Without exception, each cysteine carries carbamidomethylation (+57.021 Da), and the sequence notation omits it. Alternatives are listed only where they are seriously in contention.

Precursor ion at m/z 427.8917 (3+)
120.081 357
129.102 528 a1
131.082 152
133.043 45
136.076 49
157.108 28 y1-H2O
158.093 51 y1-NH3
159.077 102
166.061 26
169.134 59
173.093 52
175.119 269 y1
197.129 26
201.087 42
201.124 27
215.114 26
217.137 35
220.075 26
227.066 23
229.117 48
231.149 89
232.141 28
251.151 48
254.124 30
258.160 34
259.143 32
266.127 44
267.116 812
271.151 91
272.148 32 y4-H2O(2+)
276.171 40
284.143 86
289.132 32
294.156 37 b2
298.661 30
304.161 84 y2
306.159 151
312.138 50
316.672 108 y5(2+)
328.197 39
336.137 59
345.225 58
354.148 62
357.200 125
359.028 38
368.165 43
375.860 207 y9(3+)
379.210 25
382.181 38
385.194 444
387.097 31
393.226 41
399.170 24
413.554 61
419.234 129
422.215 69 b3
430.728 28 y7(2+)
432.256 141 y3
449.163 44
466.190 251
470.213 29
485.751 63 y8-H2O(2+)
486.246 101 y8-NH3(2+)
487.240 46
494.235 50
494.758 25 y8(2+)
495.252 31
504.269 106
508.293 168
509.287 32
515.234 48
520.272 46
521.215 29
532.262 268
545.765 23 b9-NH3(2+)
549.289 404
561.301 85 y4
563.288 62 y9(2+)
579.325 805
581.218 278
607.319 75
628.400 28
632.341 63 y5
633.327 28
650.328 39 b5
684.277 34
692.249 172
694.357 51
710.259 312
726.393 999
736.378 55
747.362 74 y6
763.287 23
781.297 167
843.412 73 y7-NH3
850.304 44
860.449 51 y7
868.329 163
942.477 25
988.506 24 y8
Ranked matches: {"[Carbamyl]-LHQLDAEKER": "fairly high"}
Modifications: carbamylation on the N-terminus; Formula: C53H88N18O19; Calculated monoisotopic mass: 1280.6473 Da; Mass error: +4.6 ppm; Share of listed intensity explained: 21%; Backbone bonds with an ion: 9 of 9; From protein: Tripeptidyl-peptidase 2 (Tpp2, Q64514); Taxon: Mus musculus; Residues the ladder does not order: none

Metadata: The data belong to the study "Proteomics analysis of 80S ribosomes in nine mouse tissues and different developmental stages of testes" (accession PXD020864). Material from Mus musculus was analysed. Sample conditions: material: testis; time: adult; extract: 80S ribosome (monosome) proteins. Proteins were subjected to digestion with trypsin. Measured on Orbitrap Fusion Lumos (HCD).